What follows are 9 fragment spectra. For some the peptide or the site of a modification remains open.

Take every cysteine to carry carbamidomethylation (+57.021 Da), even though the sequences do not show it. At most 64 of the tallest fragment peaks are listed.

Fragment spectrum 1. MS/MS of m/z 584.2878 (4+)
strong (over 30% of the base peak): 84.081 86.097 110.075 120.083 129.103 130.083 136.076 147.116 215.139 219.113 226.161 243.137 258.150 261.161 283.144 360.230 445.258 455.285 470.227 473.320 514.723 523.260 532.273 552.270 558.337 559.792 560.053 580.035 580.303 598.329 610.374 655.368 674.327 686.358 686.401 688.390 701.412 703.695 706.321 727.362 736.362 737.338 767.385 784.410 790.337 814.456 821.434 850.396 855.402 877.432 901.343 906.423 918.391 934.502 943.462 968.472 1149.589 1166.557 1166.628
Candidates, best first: unknown
Measured neutral mass: 2333.122 Da

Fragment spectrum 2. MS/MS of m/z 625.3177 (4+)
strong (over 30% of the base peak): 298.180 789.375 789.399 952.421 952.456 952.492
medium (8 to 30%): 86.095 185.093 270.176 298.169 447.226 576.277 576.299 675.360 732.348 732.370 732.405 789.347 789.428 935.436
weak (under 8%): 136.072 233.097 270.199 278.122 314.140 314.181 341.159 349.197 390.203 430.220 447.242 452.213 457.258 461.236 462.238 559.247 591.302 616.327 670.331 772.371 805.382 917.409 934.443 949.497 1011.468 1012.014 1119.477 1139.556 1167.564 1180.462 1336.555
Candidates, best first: unidentified
Measured neutral mass: 2497.242 Da

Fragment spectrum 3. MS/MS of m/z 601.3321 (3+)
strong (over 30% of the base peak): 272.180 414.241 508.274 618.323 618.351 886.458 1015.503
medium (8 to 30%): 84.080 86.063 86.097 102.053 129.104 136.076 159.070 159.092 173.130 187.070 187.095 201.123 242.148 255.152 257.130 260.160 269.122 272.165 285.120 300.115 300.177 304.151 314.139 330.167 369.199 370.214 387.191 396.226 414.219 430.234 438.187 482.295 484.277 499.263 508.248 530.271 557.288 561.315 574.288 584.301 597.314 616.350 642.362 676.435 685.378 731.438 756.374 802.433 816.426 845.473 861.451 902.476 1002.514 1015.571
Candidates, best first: not identified
Measured neutral mass: 1800.974 Da

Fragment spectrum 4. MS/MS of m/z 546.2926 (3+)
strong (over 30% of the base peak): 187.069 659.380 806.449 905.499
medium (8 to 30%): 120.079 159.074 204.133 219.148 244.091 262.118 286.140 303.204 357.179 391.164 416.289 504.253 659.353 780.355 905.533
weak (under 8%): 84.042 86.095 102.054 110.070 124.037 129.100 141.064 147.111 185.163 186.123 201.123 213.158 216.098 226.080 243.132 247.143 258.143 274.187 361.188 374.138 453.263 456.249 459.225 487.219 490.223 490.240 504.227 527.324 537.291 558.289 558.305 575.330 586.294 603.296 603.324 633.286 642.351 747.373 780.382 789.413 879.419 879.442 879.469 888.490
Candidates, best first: unknown
Measured neutral mass: 1635.856 Da

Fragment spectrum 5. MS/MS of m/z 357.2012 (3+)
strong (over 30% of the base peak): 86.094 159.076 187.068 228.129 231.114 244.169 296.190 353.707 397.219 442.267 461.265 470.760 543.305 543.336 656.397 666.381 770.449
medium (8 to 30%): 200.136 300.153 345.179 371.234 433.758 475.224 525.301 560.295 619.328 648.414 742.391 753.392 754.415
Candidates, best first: not identified
Measured neutral mass: 1068.582 Da

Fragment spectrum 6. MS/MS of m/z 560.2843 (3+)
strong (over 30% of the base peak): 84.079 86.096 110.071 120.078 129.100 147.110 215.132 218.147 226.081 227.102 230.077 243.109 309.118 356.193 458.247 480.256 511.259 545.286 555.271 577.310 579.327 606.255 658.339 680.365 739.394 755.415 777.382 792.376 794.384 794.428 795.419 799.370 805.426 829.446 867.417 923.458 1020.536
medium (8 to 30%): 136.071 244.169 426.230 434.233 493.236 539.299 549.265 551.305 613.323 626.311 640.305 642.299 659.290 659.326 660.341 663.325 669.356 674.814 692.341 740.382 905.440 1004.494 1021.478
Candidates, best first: no reliable match
Measured neutral mass: 1677.831 Da

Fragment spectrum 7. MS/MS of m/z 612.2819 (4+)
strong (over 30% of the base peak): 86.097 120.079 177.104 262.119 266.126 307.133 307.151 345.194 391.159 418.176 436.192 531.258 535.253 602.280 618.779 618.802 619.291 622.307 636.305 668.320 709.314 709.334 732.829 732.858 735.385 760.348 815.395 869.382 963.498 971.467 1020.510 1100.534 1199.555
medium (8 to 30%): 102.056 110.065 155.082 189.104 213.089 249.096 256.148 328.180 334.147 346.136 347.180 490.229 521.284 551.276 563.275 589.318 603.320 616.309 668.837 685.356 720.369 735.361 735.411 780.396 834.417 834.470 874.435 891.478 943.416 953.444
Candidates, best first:
1) HQVLNDRDEEVELCSSVECK (0.99)
Explained intensity: 35% | Backbone bonds with an ion: 10 of 19 | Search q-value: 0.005 | Measured neutral mass: 2445.098 Da | Stretches of unproven order: H1-Q2, V3-E10, C19-K20
Marked peaks: 86.097 = imm(L/I); 102.056 = imm(E); 249.096 = b2-NH3; 266.126 = b2; 307.151 = y2; 347.180 = b3-H2O; 418.176 = y3-H2O; 436.192 = y3; 535.253 = y4; 618.779 = b10++; 619.291 = b10++ iso1; 622.307 = y5; 668.320 = b11++; 709.314 = y6; 732.829 = b12++; 780.396 = b13-H2O++; 869.382 = y7

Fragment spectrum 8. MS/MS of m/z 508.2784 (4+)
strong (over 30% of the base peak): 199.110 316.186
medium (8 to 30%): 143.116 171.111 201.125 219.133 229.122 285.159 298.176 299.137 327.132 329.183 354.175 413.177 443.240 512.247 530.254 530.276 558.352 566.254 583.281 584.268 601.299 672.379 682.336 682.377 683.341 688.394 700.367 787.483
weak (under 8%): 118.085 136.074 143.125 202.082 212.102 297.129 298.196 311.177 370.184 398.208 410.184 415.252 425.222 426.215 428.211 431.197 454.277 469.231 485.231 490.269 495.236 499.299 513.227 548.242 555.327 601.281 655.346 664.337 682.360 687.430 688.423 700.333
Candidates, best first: unknown
Measured neutral mass: 2029.084 Da

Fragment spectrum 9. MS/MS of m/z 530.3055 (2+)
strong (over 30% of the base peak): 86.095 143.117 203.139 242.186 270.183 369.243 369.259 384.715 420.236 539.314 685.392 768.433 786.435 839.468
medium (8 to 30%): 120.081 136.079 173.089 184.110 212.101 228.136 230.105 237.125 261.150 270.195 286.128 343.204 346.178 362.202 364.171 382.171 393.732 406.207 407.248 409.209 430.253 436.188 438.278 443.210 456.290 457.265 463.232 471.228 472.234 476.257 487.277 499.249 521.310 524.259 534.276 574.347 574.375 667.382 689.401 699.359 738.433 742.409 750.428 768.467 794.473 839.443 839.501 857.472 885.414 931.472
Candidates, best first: not identified
Measured neutral mass: 1058.596 Da

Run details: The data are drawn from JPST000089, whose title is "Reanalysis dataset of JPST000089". The sample was taken from Homo sapiens. Sample details: strain: TIG-120; material: dermal fibroblast cells. Enzyme used for proteolysis: trypsin. Instrument | TripleTOF 5600.